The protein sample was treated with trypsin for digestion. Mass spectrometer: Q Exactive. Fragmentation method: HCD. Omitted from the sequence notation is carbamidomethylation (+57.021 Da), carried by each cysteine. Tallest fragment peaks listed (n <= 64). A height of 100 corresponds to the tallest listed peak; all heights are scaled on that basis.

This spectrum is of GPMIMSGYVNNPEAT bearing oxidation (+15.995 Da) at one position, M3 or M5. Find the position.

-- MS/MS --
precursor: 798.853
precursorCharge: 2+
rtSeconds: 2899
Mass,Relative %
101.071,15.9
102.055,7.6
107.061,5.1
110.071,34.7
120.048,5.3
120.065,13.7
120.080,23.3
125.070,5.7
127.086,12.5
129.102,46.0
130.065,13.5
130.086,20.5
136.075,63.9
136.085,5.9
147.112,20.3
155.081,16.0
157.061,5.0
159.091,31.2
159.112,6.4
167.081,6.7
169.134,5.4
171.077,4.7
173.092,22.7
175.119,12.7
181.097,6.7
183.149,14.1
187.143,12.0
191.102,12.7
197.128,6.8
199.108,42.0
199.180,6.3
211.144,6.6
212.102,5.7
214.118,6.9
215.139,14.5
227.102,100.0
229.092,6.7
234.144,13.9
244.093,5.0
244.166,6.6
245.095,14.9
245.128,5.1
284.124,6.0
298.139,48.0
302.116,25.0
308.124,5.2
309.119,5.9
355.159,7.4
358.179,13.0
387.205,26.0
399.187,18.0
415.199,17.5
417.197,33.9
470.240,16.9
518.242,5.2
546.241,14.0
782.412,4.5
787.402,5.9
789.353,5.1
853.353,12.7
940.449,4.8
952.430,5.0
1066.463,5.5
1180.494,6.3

Site = M3; peptide = GPM(+15.99)IMSGYVNNPEAT. The assignment to M3 agrees with b3 at 302.116 and b4 at 415.199, while the assignment to M5 does not.

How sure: fairly confident
Lower-ranked matches: GP(+15.99)MIMSGYVNNPEAT [doubtful]
Matched peaks for the leading candidate: y1 (120.065), y2 (191.102), y4 (417.197), b2 (155.081), b3 (302.116), b4 (415.199), b5 (546.241), b8 (853.353), b9 (952.430), b10 (1066.463), y1-18 (102.055), y2-18 (173.092), y4-18 (399.187), b8-64 (789.353), a2 (127.086), a4 (387.205), a5 (518.242), int(PEA) (298.139), int(SGY) (308.124), int(PM(+15.99)I) (358.179), imm. Y (136.075)